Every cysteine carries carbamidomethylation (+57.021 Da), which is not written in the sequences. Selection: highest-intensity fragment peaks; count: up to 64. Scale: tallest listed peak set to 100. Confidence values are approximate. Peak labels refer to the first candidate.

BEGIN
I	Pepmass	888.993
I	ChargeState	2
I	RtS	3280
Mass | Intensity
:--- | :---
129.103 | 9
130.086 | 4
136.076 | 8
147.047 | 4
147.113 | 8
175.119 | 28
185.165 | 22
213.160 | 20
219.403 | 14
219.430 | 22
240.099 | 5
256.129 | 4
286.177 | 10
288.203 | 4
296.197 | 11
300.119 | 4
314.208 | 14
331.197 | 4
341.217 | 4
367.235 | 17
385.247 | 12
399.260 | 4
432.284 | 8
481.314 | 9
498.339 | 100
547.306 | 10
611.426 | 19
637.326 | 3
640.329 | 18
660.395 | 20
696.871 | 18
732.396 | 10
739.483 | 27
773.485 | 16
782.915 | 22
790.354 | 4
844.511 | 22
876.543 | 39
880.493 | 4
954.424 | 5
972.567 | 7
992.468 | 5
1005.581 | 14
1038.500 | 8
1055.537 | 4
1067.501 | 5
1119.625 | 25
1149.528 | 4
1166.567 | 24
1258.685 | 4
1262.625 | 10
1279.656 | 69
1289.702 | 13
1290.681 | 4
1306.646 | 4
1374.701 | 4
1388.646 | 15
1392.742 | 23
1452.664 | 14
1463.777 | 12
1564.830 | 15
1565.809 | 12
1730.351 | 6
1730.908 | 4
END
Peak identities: 175.119 -> y1, 185.165 -> a2, 213.160 -> b2, 286.177 -> internal TAL, 288.203 -> y2, 296.197 -> b3-H2O, 314.208 -> b3, 367.235 -> b4-H2O, 385.247 -> b4, 481.314 -> y4-NH3, 498.339 -> y4, 611.426 -> y5, 640.329 -> b11(2+), 696.871 -> y11(2+), 732.396 -> y12(2+), 739.483 -> y6, 782.915 -> y13(2+), 876.543 -> y7, 880.493 -> parent-NH3(2+), 1005.581 -> y8, 1038.500 -> b9, 1119.625 -> y9, 1149.528 -> b10-NH3, 1166.567 -> b10, 1262.625 -> b11-NH3, 1279.656 -> b11, 1392.742 -> y11, 1463.777 -> y12, 1564.830 -> y13
Suggested sequence: LVTALCNEHQIPLIR 0.99
Formula: C78H133N23O22S
Calculated mass: 1775.9716 Da
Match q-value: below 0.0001
Source protein: Small ribosomal subunit protein eS12 (RpS12, P80455)
Protein positions: 71-85
Protein's organism: Drosophila melanogaster

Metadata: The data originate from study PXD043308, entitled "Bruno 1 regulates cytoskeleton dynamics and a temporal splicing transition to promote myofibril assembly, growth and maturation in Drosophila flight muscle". Derived from Drosophila melanogaster. Experimental condition: material: flight muscle. The digest was prepared with trypsin. Fragmentation: HCD; instrument: Q Exactive HF.